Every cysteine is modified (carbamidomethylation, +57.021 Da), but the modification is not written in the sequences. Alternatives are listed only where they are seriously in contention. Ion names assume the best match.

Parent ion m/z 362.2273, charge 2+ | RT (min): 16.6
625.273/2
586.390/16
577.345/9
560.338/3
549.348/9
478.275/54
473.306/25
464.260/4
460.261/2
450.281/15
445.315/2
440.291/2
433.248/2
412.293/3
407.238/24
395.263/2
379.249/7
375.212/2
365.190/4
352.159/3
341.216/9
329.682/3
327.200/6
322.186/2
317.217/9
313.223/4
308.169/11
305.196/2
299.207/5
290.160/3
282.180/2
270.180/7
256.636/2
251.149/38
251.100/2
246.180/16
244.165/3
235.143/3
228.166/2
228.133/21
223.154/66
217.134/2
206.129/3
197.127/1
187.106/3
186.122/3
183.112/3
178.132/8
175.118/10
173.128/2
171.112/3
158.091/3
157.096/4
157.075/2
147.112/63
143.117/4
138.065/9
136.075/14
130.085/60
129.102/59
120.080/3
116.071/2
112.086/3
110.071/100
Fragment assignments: [(147.112, "y1"), (246.180, "y2"), (317.217, "y3"), (473.306, "y5"), (586.390, "y6"), (251.149, "b2"), (308.169, "b3"), (407.238, "b4"), (478.275, "b5"), (577.345, "b6"), (129.102, "y1-H2O"), (130.085, "y1-NH3"), (299.207, "y3-H2O"), (290.160, "b3-H2O"), (460.261, "b5-H2O"), (223.154, "a2"), (450.281, "a5"), (549.348, "a6"), (143.117, "internal IG-CO"), (157.096, "internal GV"), (171.112, "internal IG"), (228.133, "internal GVA"), (270.180, "internal IGV"), (327.200, "internal GVAV"), (341.216, "internal IGVA"), (110.071, "immonium H")]
Candidates: {"HIGVAVK": 0.99}
Theoretical neutral mass: 722.4439 Da
Mass error: -5.3 ppm
Intensity explained: 83%
Residues whose order the peaks leave open: none

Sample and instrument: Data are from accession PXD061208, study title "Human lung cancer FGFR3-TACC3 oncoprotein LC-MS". Sampled organism(s): Homo sapiens. Sample conditions: strain: A549; material: cell lysate immunoprecipitate; genotype: FGFR3 overexpression; extract: anti-FLAG immunoprecipitation. Proteins were subjected to digestion with trypsin. These are HCD spectra acquired on Orbitrap Exploris 480.